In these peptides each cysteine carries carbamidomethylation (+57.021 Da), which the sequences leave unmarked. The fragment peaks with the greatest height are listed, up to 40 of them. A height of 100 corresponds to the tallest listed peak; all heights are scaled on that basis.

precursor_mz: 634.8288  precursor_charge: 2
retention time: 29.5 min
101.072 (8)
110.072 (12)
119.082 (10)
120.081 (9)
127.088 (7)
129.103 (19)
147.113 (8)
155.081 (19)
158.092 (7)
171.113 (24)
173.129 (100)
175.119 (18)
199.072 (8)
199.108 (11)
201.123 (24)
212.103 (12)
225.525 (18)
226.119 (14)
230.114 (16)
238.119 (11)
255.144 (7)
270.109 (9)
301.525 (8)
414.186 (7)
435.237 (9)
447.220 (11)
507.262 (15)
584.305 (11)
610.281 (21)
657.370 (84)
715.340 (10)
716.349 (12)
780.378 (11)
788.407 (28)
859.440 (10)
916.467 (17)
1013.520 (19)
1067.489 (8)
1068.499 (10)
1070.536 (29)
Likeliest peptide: TPGPGAMPSAQVR
Certainty: 0.99
Other contenders: none in contention
Molecular formula: C53H89N17O17S; Matched intensity: 50%; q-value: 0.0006; Observed mass: 1267.643 Da; Residues whose order the peaks leave open: P8-V12
What each peak is: y6 at 657.370, y11 at 1070.536, y7 at 788.407, a2 at 171.113, y10 at 1013.520, int(PG) at 155.081, y1 at 175.119, y9 at 916.467, y10++ at 507.262, int(PGA) at 226.119, int(GPG) at 212.103, b3-H2O at 238.119, y12++ at 584.305, b2 at 199.108, y8 at 859.440, imm. Q at 101.072, int(PG-CO) at 127.088, y1-NH3 at 158.092

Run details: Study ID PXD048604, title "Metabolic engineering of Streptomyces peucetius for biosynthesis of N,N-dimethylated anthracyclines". The biological source of the sample is Streptomyces peucetius subsp. caesius. Enzyme used for proteolysis: trypsin. Fragmentation: HCD; instrument: Q Exactive HF.